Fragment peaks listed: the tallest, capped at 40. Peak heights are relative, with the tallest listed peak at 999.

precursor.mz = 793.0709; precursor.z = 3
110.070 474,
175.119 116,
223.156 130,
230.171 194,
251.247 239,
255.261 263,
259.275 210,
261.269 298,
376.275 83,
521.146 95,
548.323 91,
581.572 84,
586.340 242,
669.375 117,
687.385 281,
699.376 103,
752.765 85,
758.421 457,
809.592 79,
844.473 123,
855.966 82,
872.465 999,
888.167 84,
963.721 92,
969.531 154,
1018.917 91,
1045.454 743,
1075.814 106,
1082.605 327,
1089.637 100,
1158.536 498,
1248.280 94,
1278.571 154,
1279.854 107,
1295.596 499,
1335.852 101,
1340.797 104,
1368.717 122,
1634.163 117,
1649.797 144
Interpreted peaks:
110.070  imm. H
175.119  y1
230.171  intact tag
586.340  b4
669.375  b5-H2O
687.385  b5
758.421  b6
844.473  a7
872.465  b7
1045.454  y8
1082.605  b9
1158.536  y9
1278.571  y10-NH3
1295.596  y10
Candidate peptides: {"[+229.1629]-ALGDTANPLHIAEEC[+57.0215]LMHR": 0.99}
Modified residues: a TMT 6/10/11-plex tag on the N-terminus and carbamidomethylation on C15
Molecular formula: C98[13C]4H166N29[15N]O31S2
Calculated mass: 2376.1881 Da
Bond coverage: 8 of 18
Taxon: Mytilus galloprovincialis
Observed mass: 2376.191 Da

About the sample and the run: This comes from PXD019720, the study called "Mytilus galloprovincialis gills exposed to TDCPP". Derived from Mytilus galloprovincialis. Sample conditions: run type: fraction series; material: gills; mixed conditions: control, solvent control (acetone) and TDCPP 10 µg/L at 7 and 28 days; extract: high pH reversed-phase peptide fraction; fraction: fraction 4. Protease for the digest: trypsin. Spectra were acquired on LTQ Orbitrap Elite.